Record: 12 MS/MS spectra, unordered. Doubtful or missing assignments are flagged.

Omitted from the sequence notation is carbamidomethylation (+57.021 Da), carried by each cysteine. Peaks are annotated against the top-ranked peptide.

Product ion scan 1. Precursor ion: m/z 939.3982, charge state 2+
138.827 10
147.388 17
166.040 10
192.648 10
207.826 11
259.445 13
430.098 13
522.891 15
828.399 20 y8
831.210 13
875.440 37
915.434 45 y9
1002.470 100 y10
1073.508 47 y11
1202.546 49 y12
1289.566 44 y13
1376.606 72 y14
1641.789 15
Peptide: AGDGSNSSEASSSGFGTFGR (good)

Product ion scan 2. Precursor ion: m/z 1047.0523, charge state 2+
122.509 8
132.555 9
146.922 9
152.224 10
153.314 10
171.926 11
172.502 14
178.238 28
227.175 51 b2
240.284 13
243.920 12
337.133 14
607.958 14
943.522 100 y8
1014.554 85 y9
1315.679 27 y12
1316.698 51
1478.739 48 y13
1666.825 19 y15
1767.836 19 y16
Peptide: ILVTGMYDSVAPLTEAEKR (good)

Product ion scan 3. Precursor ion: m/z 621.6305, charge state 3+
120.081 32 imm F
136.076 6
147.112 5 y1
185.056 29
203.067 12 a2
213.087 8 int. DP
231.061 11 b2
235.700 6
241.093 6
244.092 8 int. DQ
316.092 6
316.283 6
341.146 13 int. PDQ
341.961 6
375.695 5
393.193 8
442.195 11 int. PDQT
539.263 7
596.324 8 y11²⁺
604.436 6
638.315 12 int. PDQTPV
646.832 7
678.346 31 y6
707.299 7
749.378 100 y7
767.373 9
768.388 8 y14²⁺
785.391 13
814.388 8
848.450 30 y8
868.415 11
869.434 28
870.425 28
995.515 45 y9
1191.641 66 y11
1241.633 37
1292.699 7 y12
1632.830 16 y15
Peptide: DDPDQTPVFVASNDSKK (firm)

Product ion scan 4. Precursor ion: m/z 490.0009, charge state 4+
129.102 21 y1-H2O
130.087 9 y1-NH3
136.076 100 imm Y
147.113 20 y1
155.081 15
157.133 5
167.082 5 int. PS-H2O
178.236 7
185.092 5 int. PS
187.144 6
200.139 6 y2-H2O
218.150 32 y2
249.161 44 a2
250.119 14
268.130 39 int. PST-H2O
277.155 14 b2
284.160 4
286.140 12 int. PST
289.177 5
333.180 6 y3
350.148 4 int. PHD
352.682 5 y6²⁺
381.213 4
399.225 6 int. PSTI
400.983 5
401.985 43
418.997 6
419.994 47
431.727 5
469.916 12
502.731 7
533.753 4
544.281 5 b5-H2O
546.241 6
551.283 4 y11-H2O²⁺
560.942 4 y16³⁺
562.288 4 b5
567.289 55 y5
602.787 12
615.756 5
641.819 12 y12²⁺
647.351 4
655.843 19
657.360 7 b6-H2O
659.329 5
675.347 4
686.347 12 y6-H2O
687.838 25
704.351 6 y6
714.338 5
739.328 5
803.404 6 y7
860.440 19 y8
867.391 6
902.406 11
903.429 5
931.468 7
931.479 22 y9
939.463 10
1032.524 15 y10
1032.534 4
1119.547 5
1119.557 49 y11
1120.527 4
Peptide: LYPSTIYSTAGVHPHDAK (firm)

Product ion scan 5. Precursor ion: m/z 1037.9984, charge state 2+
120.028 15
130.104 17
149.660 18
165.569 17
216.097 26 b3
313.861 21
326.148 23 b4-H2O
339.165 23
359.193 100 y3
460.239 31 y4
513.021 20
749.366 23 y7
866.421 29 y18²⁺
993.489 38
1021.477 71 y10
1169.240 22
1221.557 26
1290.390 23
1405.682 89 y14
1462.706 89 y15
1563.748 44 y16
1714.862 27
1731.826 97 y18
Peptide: AGSQPATGPSSLSNASTTTPDK (good)

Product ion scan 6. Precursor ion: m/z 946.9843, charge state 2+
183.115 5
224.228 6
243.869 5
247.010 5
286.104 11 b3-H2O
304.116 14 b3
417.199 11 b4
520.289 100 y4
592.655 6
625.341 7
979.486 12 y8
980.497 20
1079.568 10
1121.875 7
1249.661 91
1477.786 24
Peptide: SSEIEVGLVTKDDPTFR (good)

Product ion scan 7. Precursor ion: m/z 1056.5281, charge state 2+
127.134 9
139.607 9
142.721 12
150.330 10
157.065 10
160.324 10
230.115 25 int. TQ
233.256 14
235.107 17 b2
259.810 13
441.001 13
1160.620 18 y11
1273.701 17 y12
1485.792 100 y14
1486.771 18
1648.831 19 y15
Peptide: YATQYPDLGETVNDVSLVK (good)

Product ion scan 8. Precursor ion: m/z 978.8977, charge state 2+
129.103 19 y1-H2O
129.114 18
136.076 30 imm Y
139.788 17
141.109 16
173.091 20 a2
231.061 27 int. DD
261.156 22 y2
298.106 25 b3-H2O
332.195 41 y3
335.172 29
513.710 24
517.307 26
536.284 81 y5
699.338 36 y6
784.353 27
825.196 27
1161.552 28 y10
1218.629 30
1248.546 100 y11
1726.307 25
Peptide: EADDDYSNNFSYGFANK (good)

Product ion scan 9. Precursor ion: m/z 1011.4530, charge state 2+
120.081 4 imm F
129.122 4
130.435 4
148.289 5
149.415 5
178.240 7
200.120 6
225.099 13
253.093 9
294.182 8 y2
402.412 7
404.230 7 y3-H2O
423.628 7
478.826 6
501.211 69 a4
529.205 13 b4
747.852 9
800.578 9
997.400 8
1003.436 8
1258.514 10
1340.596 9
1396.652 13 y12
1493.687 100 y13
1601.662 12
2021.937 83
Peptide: FEDHPGPSEFNTQNQFK (tentative)

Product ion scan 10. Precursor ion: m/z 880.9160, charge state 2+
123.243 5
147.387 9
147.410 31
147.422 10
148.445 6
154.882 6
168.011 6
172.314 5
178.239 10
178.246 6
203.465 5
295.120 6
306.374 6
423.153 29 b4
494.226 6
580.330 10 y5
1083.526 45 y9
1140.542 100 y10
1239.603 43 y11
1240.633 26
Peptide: SGYDVVGPYNEPNPPR (good)

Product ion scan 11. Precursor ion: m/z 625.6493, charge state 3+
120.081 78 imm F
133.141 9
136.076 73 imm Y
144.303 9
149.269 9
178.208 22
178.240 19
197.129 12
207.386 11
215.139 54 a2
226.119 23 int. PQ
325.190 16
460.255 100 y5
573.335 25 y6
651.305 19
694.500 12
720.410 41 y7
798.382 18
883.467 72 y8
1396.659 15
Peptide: EIFDYPQVYFIGANAK (good)

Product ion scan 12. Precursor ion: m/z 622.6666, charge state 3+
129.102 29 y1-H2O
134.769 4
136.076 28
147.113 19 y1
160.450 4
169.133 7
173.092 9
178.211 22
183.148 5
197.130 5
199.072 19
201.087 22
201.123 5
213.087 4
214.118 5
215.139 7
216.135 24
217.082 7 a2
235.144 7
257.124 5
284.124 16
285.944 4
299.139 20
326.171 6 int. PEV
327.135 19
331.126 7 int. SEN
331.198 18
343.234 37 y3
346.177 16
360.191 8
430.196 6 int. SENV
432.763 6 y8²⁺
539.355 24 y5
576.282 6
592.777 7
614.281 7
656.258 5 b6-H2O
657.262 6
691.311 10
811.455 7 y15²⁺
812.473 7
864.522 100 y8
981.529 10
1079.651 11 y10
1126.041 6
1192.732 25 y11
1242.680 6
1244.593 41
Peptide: EDSENVISKPEVPVPVK (good)

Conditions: Species in the dataset: Spodoptera frugiperda and Trichoplusia ni. Enzyme used for proteolysis: trypsin. Note that fragments of known charge are reported as if singly charged.